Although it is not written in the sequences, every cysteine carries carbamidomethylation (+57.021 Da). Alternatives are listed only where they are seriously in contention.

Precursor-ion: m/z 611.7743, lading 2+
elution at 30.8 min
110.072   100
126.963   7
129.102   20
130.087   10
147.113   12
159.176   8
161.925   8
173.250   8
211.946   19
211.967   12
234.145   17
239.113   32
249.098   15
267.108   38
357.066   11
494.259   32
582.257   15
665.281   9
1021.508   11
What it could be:
  HETVDM(+15.99)PYSK, secure
Formula: C52H79N13O19S
Calculated monoisotopic mass: 1221.5336 Da
Precursor error: +0.4 ppm
Share of listed intensity explained: 76%
Backbone bonds with an ion: 5 of 9
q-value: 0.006
Observed mass: 1221.534 Da
Matched peaks:
* 110.072 = Imm-H
* 129.102 = y(1)-18
* 130.087 = y(1)-17
* 147.113 = y(1)
* 234.145 = y(2)
* 239.113 = a(2)
* 249.098 = b(2)-18
* 267.108 = b(2)
* 494.259 = y(4)
* 582.257 = b(5)

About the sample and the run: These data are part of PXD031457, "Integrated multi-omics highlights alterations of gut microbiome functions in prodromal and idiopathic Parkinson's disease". The sample: organism: human gut metagenome; material: feces; clinical group: idiopathic REM sleep behaviour disorder. Proteolysis was carried out with trypsin. MS/MS acquired on Q Exactive HF.